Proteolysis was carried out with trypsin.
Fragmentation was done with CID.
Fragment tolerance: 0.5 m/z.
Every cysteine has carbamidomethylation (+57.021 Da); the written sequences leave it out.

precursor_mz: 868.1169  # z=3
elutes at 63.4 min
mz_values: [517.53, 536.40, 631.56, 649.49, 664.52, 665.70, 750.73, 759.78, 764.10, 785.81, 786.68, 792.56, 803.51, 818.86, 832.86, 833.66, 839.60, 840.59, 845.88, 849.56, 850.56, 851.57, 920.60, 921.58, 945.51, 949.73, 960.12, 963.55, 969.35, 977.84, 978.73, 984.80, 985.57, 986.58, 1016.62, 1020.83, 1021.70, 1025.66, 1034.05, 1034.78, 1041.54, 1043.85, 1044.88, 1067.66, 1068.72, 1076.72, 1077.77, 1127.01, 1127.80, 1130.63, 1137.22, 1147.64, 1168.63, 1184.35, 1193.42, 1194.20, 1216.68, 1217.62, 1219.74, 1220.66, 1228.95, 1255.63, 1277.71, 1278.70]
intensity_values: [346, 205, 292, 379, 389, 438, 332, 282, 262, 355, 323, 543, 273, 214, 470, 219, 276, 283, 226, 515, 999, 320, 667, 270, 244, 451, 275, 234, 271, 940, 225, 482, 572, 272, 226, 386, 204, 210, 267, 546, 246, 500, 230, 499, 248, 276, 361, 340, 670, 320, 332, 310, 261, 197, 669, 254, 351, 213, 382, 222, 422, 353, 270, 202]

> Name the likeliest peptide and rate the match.
YSVWIGGSILASLSTFQQM(ox)WIAK - 99%

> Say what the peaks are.
- 517.53: y4
- 536.40: b4
- 649.49: b5
- 664.52: y5
- 759.78: b15-H2O++
- 764.10: y13++
- 792.56: y6
- 850.56: b8
- 851.57: b8 iso1
- 920.60: y7
- 921.58: y7 iso1
- 963.55: b9
- 977.84: y18++
- 1034.05: y19++
- 1043.85: b19++
- 1067.66: y8
- 1068.72: y8 iso1
- 1076.72: b10
- 1168.63: y9
- 1184.35: b21-H2O++
- 1193.42: b21++
- 1228.95: b22++
- 1255.63: y10

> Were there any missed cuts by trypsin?
No site was missed.